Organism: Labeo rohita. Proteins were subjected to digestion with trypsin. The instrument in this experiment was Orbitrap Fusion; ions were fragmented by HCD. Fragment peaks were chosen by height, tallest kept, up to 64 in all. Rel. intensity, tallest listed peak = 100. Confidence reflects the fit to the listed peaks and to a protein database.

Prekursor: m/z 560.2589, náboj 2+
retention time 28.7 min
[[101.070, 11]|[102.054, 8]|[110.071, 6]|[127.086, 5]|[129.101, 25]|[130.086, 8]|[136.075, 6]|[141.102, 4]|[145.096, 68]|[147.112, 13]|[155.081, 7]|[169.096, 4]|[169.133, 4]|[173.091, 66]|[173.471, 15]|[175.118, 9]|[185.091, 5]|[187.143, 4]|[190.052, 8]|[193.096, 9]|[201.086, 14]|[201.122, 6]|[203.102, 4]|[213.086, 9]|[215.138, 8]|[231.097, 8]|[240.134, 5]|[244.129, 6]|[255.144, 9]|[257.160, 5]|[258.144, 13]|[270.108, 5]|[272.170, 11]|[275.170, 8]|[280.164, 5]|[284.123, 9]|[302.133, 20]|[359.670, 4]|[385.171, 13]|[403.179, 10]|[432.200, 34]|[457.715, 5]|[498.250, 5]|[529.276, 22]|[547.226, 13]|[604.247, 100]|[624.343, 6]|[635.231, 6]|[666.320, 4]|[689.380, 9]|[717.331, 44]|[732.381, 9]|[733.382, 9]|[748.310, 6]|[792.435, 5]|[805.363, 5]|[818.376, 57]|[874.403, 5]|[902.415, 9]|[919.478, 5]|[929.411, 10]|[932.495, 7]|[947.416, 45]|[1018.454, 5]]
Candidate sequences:
  TAETLGDC(cam)PR	0.99
Formula: C44H74N14O18S; Monoisotopic mass: 1118.5026 Da; Error: +0.6 ppm; Backbone bonds with an ion: 9 of 9; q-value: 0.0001; Taxon: Labeo rohita; Residues whose order the peaks leave open: none
Peak annotations:
175.118: y1
272.170: y2
432.200: y3
547.226: y4
604.247: y5
717.331: y6
818.376: y7
947.416: y8
1018.454: y9
173.091: b2
302.133: b3
403.179: b4
255.144: y2-NH3
929.411: y8-H2O
155.081: b2-H2O
284.123: b3-H2O
385.171: b4-H2O
498.250: b5-H2O
145.096: a2
187.143: TL-CO internal
201.086: AE internal
203.102: ET-CO internal
213.086: ET-H2O internal
215.138: TL internal
231.097: ET internal
102.054: Imm-E